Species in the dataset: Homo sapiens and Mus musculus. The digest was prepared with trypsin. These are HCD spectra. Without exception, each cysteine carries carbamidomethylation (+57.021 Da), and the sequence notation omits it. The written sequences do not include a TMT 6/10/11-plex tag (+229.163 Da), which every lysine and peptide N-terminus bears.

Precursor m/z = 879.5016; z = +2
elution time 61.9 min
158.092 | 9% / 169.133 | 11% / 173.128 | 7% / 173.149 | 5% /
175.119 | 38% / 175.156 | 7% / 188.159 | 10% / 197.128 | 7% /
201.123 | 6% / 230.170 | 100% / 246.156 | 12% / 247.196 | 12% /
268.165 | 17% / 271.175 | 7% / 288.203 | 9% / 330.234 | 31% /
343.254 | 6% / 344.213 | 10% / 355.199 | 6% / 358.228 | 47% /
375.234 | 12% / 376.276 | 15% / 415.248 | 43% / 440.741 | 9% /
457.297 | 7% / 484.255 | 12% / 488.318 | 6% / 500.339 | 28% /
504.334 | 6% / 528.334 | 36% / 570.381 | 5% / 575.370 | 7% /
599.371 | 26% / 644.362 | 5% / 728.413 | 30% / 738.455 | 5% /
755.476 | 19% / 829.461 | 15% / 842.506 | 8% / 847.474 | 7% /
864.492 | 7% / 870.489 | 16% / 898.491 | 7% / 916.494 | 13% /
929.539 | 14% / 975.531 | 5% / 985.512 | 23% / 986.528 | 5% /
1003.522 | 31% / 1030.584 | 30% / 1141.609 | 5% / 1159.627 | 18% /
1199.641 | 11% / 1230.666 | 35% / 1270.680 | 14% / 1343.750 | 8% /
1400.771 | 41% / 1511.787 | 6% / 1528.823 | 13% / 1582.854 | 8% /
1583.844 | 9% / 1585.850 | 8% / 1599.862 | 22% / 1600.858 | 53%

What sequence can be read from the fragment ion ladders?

The uncharged mass of the precursor at m/z 879.5016 (2+) is 1756.989 Da.

The y ladder begins at 19.018 (water plus a proton) and is read from the C-terminus:
y1 175.119: +156.101 = R
y2 288.203: +113.084 = L/I
y3 375.234: +87.031 = S
y4 488.318: +113.084 = L/I
y? 755.476: +267.158 = unidentified residues
y? 842.506: +87.030 = S
y? 929.539: +87.033 = S
y? 1030.584: +101.045 = T
y? 1159.627: +129.043 = E
y? 1230.666: +71.039 = A
y? 1343.750: +113.084 = L/I
y? 1400.771: +57.021 = G
Delta (MH+ - last y): 357.22 = Q with the terminal +229.16

b series | from N-terminus | start H+ (1.007):
b1 358.228: +357.221 = Q with the terminal +229.16
b2 415.248: +57.020 = G
b3 528.334: +113.086 = L/I
b4 599.371: +71.037 = A
b5 728.413: +129.042 = E
b6 829.461: +101.048 = T
b7 916.494: +87.033 = S
b8 1003.522: +87.028 = S
b10 1199.641: +196.119 = perhaps P + V (order unknown)
b11 1270.680: +71.039 = A

Together the steps give QGLAETSS(196.119 Da)ALSLR, with each open stretch written as its mass. Read L as L or I.

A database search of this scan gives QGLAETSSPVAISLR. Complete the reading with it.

196.119 = PV (calculated 196.121)
Its calculated mass is 1756.989 Da, and the precursor gives 1756.989.

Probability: 0.99
Assignments:
175.119	y1+ +R
288.203	y2+ +L
375.234	y3+ +S
488.318	y4+ +I
755.476	y7+ +PVA
842.506	y8+ +S
929.539	y9+ +S
1030.584	y10+ +T
1159.627	y11+ +E
1230.666	y12+ +A
1343.750	y13+ +L
1400.771	y14+ +G
358.228	b1+ +Q
415.248	b2+ +G
528.334	b3+ +L
599.371	b4+ +A
728.413	b5+ +E
829.461	b6+ +T
916.494	b7+ +S
1003.522	b8+ +S
1199.641	b10+ +PV
1270.680	b11+ +A
158.092	y1-NH3+
271.175	y2-NH3+
738.455	y7-NH3+
1141.609	y11-H2O+
985.512	b8-H2O+
330.234	a1+
500.339	a3+
975.531	a8+
870.489	precursor-H2O++
169.133	PV-CO internal
173.128	IS-CO internal
197.128	PV internal
201.123	IS internal
268.165	PVA internal
355.199	SPVA internal
230.170	tag ion